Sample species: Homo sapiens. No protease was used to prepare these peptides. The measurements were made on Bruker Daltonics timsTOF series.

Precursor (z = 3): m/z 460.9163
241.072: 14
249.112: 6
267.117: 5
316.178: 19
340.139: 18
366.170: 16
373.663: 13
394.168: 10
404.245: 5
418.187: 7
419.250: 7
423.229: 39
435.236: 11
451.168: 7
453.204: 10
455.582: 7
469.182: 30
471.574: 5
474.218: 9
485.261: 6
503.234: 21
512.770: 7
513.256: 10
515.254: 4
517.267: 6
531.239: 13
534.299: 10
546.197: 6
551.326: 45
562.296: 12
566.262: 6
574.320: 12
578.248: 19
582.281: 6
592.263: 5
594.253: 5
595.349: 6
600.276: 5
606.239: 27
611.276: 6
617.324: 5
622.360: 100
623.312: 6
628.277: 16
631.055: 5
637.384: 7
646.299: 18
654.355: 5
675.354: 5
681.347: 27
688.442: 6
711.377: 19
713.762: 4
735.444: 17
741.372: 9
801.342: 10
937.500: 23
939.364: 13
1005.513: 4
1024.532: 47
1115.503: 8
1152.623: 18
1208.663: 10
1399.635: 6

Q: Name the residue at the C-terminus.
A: Arginine, i.e. R.

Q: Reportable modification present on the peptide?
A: None to report.

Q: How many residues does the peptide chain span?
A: 12 residues in total.

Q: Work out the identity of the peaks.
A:
- 622.360: y5
- 1024.532: y9
- 551.326: y4
- 423.229: y3
- 937.500: y8
- 1152.623: y10
- 646.299: b6
- 735.444: y6
- 513.256: b5-H2O
- 534.299: y4-NH3
- 741.372: b7-H2O
- 418.187: int. KSSD
- 512.770: y9 2+

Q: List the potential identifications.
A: EVKSSDIAKTFR
Chance of being right: 99%

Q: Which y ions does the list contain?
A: y3, y4, y5, y6, y8, y9 and y10.

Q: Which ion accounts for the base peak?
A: The peak at m/z 622.360 is the ion y5, which here means the last 5 residues (AKTFR), charge 1+.

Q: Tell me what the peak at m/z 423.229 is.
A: Assignment for m/z 423.229: y3, i.e. the last 3 residues (TFR), charge 1+.